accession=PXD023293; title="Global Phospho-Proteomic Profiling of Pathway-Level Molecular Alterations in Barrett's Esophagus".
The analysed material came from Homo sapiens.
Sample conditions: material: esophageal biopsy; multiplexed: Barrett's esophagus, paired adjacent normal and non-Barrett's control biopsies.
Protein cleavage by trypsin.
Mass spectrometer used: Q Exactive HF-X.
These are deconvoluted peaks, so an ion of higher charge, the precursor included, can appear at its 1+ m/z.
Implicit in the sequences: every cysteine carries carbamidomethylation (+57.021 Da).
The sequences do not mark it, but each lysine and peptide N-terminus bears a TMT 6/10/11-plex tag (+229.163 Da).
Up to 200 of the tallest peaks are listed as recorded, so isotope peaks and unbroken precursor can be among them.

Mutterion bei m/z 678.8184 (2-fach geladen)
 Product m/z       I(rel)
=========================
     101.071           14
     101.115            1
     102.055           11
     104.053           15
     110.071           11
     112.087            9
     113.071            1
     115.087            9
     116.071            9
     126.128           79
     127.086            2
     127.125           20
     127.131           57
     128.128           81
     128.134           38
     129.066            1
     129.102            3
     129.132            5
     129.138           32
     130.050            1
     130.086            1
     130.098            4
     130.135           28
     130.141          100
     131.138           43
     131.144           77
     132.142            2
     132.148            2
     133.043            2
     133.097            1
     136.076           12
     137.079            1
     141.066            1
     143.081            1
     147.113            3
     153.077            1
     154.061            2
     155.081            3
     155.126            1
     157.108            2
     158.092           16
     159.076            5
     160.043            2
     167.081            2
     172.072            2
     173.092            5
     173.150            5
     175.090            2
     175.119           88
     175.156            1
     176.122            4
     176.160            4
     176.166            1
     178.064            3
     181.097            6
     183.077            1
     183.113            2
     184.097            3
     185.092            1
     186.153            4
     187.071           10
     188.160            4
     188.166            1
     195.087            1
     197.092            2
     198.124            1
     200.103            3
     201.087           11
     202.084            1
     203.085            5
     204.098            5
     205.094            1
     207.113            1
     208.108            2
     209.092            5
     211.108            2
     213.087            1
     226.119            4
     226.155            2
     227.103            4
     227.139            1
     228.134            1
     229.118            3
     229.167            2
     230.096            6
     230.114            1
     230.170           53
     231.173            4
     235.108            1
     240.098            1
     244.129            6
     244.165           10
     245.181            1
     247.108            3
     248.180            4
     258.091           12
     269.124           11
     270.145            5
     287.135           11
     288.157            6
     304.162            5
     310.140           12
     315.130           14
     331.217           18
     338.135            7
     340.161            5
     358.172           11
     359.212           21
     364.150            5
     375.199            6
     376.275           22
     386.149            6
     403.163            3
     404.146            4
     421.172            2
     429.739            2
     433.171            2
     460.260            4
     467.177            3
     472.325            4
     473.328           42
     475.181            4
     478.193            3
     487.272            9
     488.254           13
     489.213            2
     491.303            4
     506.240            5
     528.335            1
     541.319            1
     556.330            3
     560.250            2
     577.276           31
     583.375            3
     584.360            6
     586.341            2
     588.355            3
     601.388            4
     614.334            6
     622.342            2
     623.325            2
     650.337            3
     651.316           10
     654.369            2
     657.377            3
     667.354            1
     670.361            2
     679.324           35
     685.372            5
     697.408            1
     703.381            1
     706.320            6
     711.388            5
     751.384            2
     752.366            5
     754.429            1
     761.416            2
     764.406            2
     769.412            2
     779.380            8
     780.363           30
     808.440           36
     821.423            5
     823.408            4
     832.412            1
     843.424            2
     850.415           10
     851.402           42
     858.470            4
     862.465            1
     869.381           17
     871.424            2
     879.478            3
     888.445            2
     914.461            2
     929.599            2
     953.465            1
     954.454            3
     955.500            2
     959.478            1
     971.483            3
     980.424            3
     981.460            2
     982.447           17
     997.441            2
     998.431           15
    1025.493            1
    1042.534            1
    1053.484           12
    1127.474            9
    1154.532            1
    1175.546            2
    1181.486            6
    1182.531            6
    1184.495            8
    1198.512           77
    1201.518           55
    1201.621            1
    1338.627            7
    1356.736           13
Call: EQ(+0.98)YEAMAER, secure, 99%
PTMs: deamidation on Q2 | Theoretical neutral mass: 1355.6230 Da | Precursor error: -0.6 ppm | Matched intensity: 58% | Bond coverage: 8 of 8 | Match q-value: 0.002 | From protein: Keratin, type I cytoskeletal 13 (KRT13, P13646) | Protein positions: 279-287 | Organism: Homo sapiens | Precursor neutral mass: 1355.622 Da | Order taken from the database: none
Peak annotations: tag reporter (130.14) | y1 (175.12) | tag reporter (128.13) | tag reporter (126.13) | tag reporter (131.14) | tag reporter (127.13) | cleaved tag (230.17) | tag reporter (131.14) | b5 (851.40) | tag reporter (128.13) | tag reporter (129.14) | y5 (577.28) | b4 (780.36) | tag reporter (130.14) | b1 (359.21) | tag reporter (127.13) | a1 (331.22) | y7 (869.38) | b6 (982.45) | y1-NH3 (158.09) | Imm-M (104.05) | y8 (998.43) | b2 (488.25) | b7 (1053.48) | Imm-Y (136.08) | y3-NH3 (358.17) | Imm-E (102.06) | y2-NH3 (287.14) | b3 (651.32) | Imm-R-NH3 (112.09) | y3 (375.20) | y6 (706.32) | b8 (1182.53) | tag reporter (129.13) | y4 (506.24) | y2 (304.16) | a4 (752.37) | int YEA (364.15) | a5 (823.41) | y1 isotope (176.12) | cleaved tag isotope (231.17) | a2 (460.26) | int EAMA (403.16) | y8-H2O (980.42) | tag reporter isotope (132.15) | y4-NH3 (489.21) | y1-H2O (157.11) | a3 (623.33) | tag reporter isotope (132.14) | y5-NH3 (560.25) | a8 (1154.53) | Imm-Y isotope (137.08)